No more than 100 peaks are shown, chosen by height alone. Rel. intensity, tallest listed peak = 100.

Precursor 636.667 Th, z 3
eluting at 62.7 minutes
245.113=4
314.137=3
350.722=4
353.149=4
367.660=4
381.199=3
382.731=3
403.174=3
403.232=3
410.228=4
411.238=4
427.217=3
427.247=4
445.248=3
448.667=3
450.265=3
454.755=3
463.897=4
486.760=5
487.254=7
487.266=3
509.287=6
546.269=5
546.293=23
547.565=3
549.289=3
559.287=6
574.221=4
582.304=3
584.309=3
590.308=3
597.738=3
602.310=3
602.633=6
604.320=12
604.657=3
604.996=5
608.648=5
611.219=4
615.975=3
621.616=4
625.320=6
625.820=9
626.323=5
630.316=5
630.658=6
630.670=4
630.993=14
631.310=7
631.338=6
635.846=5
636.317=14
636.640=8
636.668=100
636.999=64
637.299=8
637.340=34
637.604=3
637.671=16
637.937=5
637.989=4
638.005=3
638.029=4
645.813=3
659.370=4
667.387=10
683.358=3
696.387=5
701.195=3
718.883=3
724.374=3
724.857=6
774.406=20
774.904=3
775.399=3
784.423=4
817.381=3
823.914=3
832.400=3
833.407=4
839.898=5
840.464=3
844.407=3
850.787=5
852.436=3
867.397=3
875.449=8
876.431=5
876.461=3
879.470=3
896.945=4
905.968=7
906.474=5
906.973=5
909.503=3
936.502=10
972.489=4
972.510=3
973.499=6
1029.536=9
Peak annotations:
* 245.113 = y2-NH3
* 314.137 = int PTD
* 381.199 = b3
* 486.760 = y9^2+
* 487.266 = y9^2+ isotope
* 509.287 = b4
* 546.293 = y5
* 559.287 = b11-NH3^2+
* 604.320 = y17^3+
* 604.657 = y17^3+ isotope
* 604.996 = y17^3+ 2nd isotope
* 625.320 = b12^2+
* 625.820 = b12^2+ isotope
* 626.323 = b12^2+ 2nd isotope
* 630.658 = p-H2O^3+
* 630.993 = p-NH3^3+
* 636.668 = p^3+
* 636.999 = p^3+ isotope
* 659.370 = y6
* 774.406 = y7
* 823.914 = b16^2+
* 875.449 = y8
* 879.470 = b8
* 905.968 = y17^2+
* 906.474 = y17^2+ isotope
* 906.973 = y17^2+ 2nd isotope
* 936.502 = b9
* 972.510 = y9
* 1029.536 = y10
Rank 1: PPWKPSVSGPTDLGQVDK [0.99]
Molecular formula: C86H134N22O27
Calculated mass: 1906.9789 Da
Bond coverage: 10 of 17
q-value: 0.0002
Measured neutral mass: 1906.979 Da
Specificity: one end was not made by the enzyme

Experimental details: This sample is of Adineta vaga origin. Sample conditions: material: whole animal soluble protein extract. Protein cleavage by trypsin. Instrument | timsTOF Pro.